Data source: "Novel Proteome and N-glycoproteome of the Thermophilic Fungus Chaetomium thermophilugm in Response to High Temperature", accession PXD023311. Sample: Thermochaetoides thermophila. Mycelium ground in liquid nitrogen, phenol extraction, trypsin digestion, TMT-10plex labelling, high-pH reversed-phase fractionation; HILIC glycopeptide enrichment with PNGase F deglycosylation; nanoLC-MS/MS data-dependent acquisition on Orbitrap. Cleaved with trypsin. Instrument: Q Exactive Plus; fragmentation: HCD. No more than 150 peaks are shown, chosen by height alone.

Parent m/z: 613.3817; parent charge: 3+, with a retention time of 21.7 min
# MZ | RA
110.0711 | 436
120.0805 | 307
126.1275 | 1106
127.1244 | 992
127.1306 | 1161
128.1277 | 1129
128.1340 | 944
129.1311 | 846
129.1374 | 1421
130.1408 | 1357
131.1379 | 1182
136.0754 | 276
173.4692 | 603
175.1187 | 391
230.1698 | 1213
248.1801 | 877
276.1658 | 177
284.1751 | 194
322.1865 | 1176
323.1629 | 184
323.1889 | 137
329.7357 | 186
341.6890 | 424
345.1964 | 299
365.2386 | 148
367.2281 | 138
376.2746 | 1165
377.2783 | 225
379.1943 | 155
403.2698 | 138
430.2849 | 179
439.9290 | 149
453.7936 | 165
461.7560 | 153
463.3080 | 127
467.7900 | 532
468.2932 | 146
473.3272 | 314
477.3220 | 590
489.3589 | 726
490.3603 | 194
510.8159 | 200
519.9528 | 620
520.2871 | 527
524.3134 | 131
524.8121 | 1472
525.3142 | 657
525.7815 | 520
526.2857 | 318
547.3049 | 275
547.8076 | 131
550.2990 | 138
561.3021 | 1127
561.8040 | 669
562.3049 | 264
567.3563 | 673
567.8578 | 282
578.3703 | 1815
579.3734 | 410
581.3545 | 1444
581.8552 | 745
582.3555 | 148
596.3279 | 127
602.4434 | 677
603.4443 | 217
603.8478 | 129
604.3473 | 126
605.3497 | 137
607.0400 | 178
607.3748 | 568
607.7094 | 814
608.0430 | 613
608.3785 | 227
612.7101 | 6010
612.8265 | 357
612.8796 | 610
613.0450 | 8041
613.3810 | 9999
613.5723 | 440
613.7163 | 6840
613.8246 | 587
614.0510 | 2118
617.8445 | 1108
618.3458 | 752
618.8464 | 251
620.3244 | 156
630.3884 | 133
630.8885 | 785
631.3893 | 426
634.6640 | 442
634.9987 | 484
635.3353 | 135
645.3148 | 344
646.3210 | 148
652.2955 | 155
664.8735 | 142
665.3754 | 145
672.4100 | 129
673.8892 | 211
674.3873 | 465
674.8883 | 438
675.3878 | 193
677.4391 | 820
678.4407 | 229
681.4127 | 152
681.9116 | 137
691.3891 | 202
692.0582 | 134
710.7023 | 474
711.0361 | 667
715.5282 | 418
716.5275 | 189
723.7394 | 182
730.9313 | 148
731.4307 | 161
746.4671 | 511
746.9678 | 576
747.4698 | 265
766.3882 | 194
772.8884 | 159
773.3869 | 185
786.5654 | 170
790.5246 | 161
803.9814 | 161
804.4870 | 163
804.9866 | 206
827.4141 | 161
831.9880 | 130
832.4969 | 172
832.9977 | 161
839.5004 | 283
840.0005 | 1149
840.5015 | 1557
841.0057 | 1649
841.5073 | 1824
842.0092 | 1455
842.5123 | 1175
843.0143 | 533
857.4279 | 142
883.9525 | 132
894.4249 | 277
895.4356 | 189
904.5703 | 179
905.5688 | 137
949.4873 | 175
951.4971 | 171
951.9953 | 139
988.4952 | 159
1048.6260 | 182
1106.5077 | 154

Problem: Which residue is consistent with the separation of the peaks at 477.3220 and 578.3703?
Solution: Taking the difference yields 101.0483, in agreement with threonine (T), residue mass 101.0477.

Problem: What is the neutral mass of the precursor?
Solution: 1837.123 Da; that is (m/z − 1.00728) times 3.

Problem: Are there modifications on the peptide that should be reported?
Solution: Yes: a TMT 6/10/11-plex tag on the N-terminus, a TMT 6/10/11-plex tag on K1 and a TMT 6/10/11-plex tag on K10.

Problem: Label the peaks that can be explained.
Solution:
mz,ion
376.2746,y1 +K[TMT6plex]
477.3220,y2 +T
578.3703,y3 +T
677.4391,y4 +V
790.5246,y5 +L
904.5703,y6 +N
329.7357,b2++ +[TMT6plex]-K[TMT6plex]A
403.2698,b3++ +F
467.7900,b4++ +E
1048.6260,b5 +N
524.8121,b5++
581.3545,b6++ +L
630.8885,b7++ +V
681.4127,b8++ +T
617.8445,y9-NH3++
672.4100,b8-H2O++
607.3748,parent-H2O+++
607.7094,parent-NH3+++
613.3810,parent+++
120.0805,immonium F
230.1698,cleaved tag
126.1275,reporter
127.1244,reporter
127.1306,reporter
128.1277,reporter
128.1340,reporter
129.1311,reporter
129.1374,reporter
130.1408,reporter
131.1379,reporter
377.2783,y1 isotope
468.2932,b4++ isotope
525.3142,b5++ isotope
579.3734,y3 isotope
581.8552,b6++ isotope
582.3555,b6++ 2nd isotope
608.0430,parent-NH3+++ isotope
608.3785,parent-NH3+++ 2nd isotope
613.7163,parent+++ isotope
614.0510,parent+++ 2nd isotope
618.3458,y9-NH3++ isotope
618.8464,y9-NH3++ 2nd isotope
631.3893,b7++ isotope
678.4407,y4 isotope
681.9116,b8++ isotope
905.5688,y6 isotope

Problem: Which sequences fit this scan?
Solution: {"[TMT6plex]-K[TMT6plex]AFENLVTTK[TMT6plex]": 0.99}

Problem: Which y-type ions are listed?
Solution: y1, y2, y3, y4, y5 and y6.

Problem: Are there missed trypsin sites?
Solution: Cleavage was missed after K1, for a total of 1.